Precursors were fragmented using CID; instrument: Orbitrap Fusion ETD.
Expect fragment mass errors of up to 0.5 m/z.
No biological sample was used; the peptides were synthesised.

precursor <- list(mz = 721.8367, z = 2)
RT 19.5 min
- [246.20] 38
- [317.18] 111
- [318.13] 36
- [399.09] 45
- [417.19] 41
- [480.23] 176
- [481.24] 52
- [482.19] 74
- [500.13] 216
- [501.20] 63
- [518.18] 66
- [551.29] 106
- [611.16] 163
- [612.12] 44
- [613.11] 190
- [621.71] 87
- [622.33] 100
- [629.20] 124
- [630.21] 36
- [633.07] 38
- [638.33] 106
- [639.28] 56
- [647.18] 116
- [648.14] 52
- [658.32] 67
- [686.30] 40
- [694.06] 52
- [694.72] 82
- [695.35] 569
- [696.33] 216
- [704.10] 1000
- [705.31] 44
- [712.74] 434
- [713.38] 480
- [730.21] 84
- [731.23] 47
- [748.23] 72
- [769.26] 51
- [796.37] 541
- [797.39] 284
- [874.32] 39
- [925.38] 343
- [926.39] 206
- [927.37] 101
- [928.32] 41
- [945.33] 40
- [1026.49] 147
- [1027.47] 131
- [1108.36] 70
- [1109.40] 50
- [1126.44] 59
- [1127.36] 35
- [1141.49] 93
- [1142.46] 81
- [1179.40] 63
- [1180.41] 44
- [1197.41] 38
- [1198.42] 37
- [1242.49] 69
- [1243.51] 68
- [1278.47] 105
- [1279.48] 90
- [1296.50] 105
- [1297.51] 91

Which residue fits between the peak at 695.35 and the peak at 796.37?
They sit 101.02 apart, and that matches threonine (T) (residue mass 101.05).

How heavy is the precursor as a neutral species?
1441.659 Da, calculated as (m/z − 1.00728) × 2.

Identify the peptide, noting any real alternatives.
EATDTETGSAYAVK (near certain, 99%)

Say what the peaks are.
246.20 (y2), 317.18 (y3), 399.09 (b4-H2O), 417.19 (b4), 480.23 (y4), 481.24 (y4 iso1), 500.13 (b5-H2O), 501.20 (b5-H2O iso1), 518.18 (b5), 551.29 (y5), 621.71 (y12++), 629.20 (b6-H2O), 638.33 (y6), 639.28 (y6 iso1), 647.18 (b6), 648.14 (b6 iso1), 695.35 (y7), 696.33 (y7 iso1), 712.74 (parent-H2O++), 730.21 (b7-H2O), 731.23 (b7-H2O iso1), 748.23 (b7), 796.37 (y8), 797.39 (y8 iso1), 874.32 (b9-H2O), 925.38 (y9), 926.39 (y9 iso1), 945.33 (b10-H2O), 1026.49 (y10), 1108.36 (b11-H2O), 1126.44 (b11), 1127.36 (b11 iso1), 1141.49 (y11), 1142.46 (y11 iso1), 1179.40 (b12-H2O), 1180.41 (b12-H2O iso1), 1197.41 (b12), 1242.49 (y12), 1243.51 (y12 iso1), 1278.47 (b13-H2O), 1279.48 (b13-H2O iso1), 1296.50 (b13), 1297.51 (b13 iso1)

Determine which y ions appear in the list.
y2, y3, y4, y5, y6, y7, y8, y9, y10, y11 and y12.

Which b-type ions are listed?
b4, b5, b6, b7, b11, b12 and b13.